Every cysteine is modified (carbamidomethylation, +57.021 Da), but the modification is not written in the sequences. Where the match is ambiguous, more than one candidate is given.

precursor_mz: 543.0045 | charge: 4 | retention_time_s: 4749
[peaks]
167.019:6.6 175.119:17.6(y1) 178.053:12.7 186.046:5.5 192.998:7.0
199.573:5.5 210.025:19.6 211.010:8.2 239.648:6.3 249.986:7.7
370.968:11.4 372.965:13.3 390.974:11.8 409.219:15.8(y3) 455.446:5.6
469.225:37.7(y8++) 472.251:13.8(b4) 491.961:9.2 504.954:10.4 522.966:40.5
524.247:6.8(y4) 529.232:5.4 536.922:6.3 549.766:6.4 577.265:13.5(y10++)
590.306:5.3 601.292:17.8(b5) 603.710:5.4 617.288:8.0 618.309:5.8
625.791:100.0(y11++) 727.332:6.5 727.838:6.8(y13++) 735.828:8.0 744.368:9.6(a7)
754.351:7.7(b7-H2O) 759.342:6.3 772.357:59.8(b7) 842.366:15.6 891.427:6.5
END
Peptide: RSLDENGFPTDARADDYAR
Estimated probability: 0.99
Mods: none
Formula: C90H137N29O34
Calculated monoisotopic mass: 2167.9883 Da
Precursor mass error: +0.3 ppm
Explained intensity: 53%
Bond coverage: 10 of 18
Residues the ladder does not order: R1-D4, T10-D11, A12-D15, Y17-A18

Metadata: Species in the dataset: Leishmania tarentolae and Trypanosoma cruzi cruzi. Proteolytic enzyme: trypsin. Data were collected on Q Exactive.